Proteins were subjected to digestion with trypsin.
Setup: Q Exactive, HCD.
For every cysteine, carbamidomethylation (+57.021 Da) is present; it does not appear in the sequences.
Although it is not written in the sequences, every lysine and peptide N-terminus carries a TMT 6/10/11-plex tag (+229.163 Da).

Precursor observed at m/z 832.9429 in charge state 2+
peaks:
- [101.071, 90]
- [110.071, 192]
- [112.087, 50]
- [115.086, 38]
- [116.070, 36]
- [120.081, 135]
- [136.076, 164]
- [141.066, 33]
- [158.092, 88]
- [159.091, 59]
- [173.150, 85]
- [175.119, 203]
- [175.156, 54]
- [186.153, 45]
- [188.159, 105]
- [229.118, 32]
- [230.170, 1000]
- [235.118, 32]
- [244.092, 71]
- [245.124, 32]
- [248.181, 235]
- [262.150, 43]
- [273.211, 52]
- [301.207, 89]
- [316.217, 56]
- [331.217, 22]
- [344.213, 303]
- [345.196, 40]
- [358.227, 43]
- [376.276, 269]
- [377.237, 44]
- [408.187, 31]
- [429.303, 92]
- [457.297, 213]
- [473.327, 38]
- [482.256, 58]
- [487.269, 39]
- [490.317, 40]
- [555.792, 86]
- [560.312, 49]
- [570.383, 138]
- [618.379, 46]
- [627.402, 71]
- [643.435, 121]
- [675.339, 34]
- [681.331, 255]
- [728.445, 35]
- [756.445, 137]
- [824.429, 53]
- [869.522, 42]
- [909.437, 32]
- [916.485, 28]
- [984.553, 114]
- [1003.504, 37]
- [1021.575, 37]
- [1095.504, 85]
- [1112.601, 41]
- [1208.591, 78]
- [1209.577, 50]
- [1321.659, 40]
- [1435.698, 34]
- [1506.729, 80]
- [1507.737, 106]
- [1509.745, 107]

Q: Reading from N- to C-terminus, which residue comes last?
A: The residue is arginine (R).

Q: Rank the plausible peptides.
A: NLLGEIDQQYSR
Confidence in the match: near certain

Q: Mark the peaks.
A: y1 at 175.119; y2 at 262.150; y5 at 681.331; y7 at 909.437; y9 at 1095.504; y10 at 1208.591; y11 at 1321.659; b1 at 344.213; b2 at 457.297; b3 at 570.383; b4 at 627.402; b5 at 756.445; b6 at 869.522; b7 at 984.553; b8 at 1112.601; y1-17 at 158.092; y2-17 at 245.124; y3-17 at 408.187; a1 at 316.217; a2 at 429.303; a5 at 728.445; precursor-17(2+) at 824.429; immonium Q at 101.071; immonium R-17 at 112.087; immonium Y at 136.076; tag ion at 230.170

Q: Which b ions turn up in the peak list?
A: b1, b2, b3, b4, b5, b6, b7 and b8.

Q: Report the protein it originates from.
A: Signal transducer and activator of transcription (STAT3, A0A669BUW9), residues 59 to 70.